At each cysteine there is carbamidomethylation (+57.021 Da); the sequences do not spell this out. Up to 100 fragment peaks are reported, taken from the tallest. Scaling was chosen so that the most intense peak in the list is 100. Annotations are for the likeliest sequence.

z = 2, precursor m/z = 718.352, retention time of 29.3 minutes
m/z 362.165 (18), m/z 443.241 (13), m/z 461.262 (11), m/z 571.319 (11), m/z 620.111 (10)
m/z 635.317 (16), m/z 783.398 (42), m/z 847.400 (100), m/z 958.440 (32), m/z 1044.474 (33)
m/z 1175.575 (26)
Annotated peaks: 635.32 (y5), 847.40 (y7), 1175.58 (y10), 571.32 (y5-CH4SO), 783.40 (y7-CH4SO), 958.44 (y8-NH3), 443.24 (b4-H2O), 1044.47 (b9-NH3)
Candidate: M[Oxidation]LTVQPDLM[Oxidation]NNK, very likely, 90%
Mods: oxidation on M1 and oxidation on M9
Calculated mass: 1434.6847 Da
Matched intensity: 87%
Bond coverage: 3 of 11
Stretches of unproven order: M1-L2, T3-Q5, P6-D7, L8-K12

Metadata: Organism(s): Arabidopsis thaliana. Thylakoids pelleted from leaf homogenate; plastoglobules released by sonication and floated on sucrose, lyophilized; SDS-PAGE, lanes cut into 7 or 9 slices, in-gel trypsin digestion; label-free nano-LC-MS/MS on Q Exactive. Recorded for this sample: strain: Col-0; time: 2.5 weeks growth; medium: soil, 16 hour photoperiod. For digestion, trypsin was used. These spectra were measured on Q Exactive.